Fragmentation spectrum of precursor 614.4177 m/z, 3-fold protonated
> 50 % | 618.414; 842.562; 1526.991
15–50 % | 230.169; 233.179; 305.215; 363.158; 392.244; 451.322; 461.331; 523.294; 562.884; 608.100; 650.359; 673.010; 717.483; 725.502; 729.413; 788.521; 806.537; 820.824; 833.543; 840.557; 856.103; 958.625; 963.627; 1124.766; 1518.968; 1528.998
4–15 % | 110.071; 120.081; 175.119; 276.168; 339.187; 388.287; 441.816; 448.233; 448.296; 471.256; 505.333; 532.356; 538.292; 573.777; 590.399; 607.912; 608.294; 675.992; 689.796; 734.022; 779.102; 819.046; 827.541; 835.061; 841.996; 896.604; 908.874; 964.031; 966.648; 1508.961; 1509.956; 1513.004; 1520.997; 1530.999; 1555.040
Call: [+304.2071]-SLLVAGLK[+304.2071]K[+304.2071] (firm)
Chemical formula: C67[13C]21H156N14[15N]6O20 | Monoisotopic mass: 1840.2331 Da | Share of listed intensity explained: 22% | Cleavages seen: 7 of 8 | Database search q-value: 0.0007 | Protein's organism: Homo sapiens | Residues the ladder does not order: G6-L7
Peaks accounted for:
618.414	b3
1124.766	y5
305.215	whole tag
562.884	y5²⁺
451.322	y1
717.483	b4
958.625	b7
725.502	y8²⁺
392.244	b1
788.521	b5
505.333	b2
827.541	b6-H2O

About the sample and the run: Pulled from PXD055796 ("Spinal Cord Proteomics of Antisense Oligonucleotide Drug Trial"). Origin (species): Homo sapiens. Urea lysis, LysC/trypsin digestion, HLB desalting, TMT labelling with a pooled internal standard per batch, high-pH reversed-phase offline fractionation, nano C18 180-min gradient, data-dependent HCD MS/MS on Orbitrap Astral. Recorded for this sample: run type: fraction series; material: spinal cord tissue; extract: high-pH reversed-phase peptide fraction; fraction: 62. Proteins were subjected to digestion with trypsin. Setup: Orbitrap Astral, HCD.